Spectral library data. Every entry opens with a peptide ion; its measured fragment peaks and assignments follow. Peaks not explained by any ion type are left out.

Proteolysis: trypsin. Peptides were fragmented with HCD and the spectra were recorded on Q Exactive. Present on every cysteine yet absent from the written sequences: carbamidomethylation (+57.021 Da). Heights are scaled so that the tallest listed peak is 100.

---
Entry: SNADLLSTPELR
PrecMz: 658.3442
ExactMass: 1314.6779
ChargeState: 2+
mz: [175.118, 185.055, 186.086, 201.123, 202.081, 229.117, 256.092, 273.118, 288.202, 300.155, 301.113, 370.135, 371.118, 388.145, 473.234, 483.218, 484.201, 497.274, 501.228, 514.296, 597.287, 614.311, 615.343, 702.374, 815.458, 928.543, 1043.567, 1114.601]
abundance: [11, 5, 5, 8, 45, 7, 5, 16, 13, 6, 4, 7, 14, 25, 9, 8, 9, 4, 17, 31, 4, 7, 23, 100, 73, 22, 26, 14]
label: ["y1", "b2-NH3", "int(NA)", "int(LS)", "b2", "int(DL)", "b3-NH3", "b3", "y2", "int(ADL)", "int(NAD)", "b4-H2O", "b4-NH3", "b4", "a5", "b5-H2O", "b5-NH3", "y4-NH3", "b5", "y4", "b6-NH3", "b6", "y5", "y6", "y7", "y8", "y9", "y10"]
Assignment confidence: high, 99%

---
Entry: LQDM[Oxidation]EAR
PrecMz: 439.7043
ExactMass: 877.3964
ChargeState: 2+
mz: [84.045, 86.097, 101.071, 102.055, 112.087, 158.092, 175.118, 225.122, 242.149, 246.155, 374.155, 522.229, 573.260, 637.257, 701.316, 748.293, 765.314]
abundance: [16, 100, 20, 8, 4, 5, 43, 9, 12, 10, 9, 4, 16, 23, 4, 4, 5]
label: ["immonium E-H2O", "immonium L/I", "immonium Q", "immonium E", "immonium R-NH3", "y1-NH3", "y1", "b2-NH3", "b2", "y2", "y6-H2O++", "y4", "y5-CH4SO", "y5", "y6-CH4SO", "y6-NH3", "y6"]
Assignment confidence: high, 99%

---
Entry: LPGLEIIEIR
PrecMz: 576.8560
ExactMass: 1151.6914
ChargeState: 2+
mz: [84.045, 86.097, 102.055, 143.117, 155.081, 171.113, 175.118, 183.148, 199.180, 211.143, 227.175, 268.164, 288.200, 397.205, 510.288, 520.309, 530.326, 643.407, 772.456, 885.534, 925.532, 942.555, 1039.604]
abundance: [8, 100, 3, 7, 9, 3, 18, 13, 12, 7, 7, 9, 14, 10, 7, 58, 9, 11, 16, 3, 6, 21, 6]
label: ["immonium E-H2O", "immonium L/I", "immonium E", "int(GL-CO)", "int(PG)", "int(GL)", "y1", "a2", "int(II-CO)", "b2", "int(II)", "b3", "y2", "int(PGLE)", "b5", "y9++", "y4", "y5", "y6", "y7", "y8-NH3", "y8", "y9"]
Assignment confidence: fairly high, 90%